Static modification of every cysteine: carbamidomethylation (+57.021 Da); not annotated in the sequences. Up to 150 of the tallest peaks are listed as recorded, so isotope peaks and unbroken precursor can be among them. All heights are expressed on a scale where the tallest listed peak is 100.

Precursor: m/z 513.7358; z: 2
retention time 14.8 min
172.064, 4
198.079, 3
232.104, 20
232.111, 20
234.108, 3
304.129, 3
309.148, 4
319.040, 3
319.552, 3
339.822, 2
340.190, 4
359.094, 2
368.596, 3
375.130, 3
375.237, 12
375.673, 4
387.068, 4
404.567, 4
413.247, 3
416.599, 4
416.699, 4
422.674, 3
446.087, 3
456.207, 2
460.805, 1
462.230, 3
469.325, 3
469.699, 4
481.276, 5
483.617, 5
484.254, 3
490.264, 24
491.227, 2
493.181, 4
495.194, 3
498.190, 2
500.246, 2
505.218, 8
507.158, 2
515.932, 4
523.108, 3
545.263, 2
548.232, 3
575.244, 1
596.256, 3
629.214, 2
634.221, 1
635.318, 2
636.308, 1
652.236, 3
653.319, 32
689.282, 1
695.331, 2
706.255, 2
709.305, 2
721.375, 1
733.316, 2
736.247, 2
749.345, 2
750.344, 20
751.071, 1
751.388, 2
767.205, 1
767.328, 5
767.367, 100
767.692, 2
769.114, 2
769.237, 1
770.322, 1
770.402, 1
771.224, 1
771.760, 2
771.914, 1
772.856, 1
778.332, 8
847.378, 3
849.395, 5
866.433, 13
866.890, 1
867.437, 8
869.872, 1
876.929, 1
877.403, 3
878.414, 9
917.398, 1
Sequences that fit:
- CVNYDTVR	0.99
Precursor error: -2.9 ppm | Matched intensity: 56% | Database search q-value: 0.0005 | Specificity: one end was not made by the enzyme | Residues whose order the peaks leave open: T6-R8
Annotation: 375.24 is y3, 490.26 is y4, 653.32 is y5, 767.37 is y6, 866.43 is y7, 652.24 is b5, 635.32 is y5-H2O, 636.31 is y5-NH3, 749.35 is y6-H2O, 750.34 is y6-NH3, 375.67 is y6-NH3++, 849.40 is y7-NH3, 634.22 is b5-H2O, 736.25 is b6-NH3, 232.11 is a2, 505.22 is precursor-NH3++, 867.44 is y7 isotope

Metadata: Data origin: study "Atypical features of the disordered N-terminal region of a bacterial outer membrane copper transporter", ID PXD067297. The sample comes from Caulobacter vibrioides NA1000. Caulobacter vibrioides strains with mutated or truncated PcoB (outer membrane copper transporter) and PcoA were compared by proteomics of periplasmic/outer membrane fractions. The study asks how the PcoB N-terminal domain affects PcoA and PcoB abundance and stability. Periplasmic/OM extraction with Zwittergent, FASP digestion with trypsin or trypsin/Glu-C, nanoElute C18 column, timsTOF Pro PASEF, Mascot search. Peptides were generated by digestion with trypsin. Spectra were acquired on timsTOF Pro.